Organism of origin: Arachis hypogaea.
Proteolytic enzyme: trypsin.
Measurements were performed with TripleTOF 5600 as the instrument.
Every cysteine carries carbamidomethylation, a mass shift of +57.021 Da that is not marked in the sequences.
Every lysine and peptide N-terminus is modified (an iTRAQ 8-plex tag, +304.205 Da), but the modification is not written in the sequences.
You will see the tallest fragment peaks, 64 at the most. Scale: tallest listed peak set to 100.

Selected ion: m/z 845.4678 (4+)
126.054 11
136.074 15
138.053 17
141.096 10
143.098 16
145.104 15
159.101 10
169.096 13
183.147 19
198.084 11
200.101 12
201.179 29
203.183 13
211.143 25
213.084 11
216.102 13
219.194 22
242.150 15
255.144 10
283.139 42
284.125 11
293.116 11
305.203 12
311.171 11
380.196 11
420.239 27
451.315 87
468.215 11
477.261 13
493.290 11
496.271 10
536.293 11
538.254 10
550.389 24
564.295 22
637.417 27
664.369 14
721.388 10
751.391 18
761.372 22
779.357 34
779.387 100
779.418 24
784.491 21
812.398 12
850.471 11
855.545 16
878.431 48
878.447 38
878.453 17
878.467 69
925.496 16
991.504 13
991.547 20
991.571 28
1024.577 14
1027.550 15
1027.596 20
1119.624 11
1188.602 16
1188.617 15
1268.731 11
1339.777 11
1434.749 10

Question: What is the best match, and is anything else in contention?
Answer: N[+0.9840]GSSQVLQSLDPANPLLAQLGDAFSVK
Match probability: 0.99
Runners-up: none

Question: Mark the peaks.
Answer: {"283.14": "int(PAN)", "284.13": "int(DPA)", "380.20": "int(PANP)", "420.24": "b1", "451.32": "y1", "477.26": "b2", "536.29": "a3", "550.39": "y2", "564.30": "b3", "637.42": "y3", "751.39": "a5", "761.37": "b5-18", "779.39": "b5", "784.49": "y4", "878.45": "b6", "991.55": "b7", "1188.62": "b9-18", "1268.73": "y9", "1339.78": "y10", "1434.75": "b11"}

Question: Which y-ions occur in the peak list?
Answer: y1, y2, y3, y4, y9 and y10.

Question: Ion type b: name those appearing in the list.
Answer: b1, b2, b3, b5, b6, b7 and b11.